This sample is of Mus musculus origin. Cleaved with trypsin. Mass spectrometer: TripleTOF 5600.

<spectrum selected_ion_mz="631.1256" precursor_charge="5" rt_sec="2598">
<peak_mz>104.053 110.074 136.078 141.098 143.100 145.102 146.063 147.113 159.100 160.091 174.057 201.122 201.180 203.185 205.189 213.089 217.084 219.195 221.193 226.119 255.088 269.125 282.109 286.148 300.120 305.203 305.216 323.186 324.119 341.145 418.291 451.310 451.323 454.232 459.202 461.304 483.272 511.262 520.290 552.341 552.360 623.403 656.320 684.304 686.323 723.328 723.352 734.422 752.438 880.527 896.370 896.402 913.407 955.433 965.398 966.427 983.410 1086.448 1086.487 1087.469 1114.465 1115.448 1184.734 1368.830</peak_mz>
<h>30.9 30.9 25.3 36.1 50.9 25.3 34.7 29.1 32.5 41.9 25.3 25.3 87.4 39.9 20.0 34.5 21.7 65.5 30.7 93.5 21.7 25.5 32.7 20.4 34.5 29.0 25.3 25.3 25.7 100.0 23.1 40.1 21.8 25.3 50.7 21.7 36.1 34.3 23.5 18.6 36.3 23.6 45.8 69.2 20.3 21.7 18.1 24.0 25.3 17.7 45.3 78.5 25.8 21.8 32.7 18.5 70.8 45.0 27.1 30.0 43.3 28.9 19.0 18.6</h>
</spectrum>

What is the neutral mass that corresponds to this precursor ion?
The neutral mass is 3150.592 Da, from (m/z − 1.00728) × 5.

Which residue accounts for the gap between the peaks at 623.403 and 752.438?
Measured gap 129.035 versus residue mass 129.043: a match to glutamate (E).

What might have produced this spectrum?
[Acetyl]-MERPQPDSMPQDLSEALK[iTRAQ8plex]EATK[iTRAQ8plex]
Certainty: 99%
Not ruled out: -

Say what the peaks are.
451.32 y1, 552.36 y2, 623.40 y3, 752.44 y4, 1184.73 y5, 174.06 b1, 459.20 b3, 684.30 b5, 896.40 b7, 983.41 b8, 1114.47 b9, 734.42 y4-18, 965.40 b8-18, 146.06 a1, 282.11 PDS-18 internal, 300.12 PDS internal, 341.15 QPD internal, 511.26 ERPQ internal, 104.05 immonium M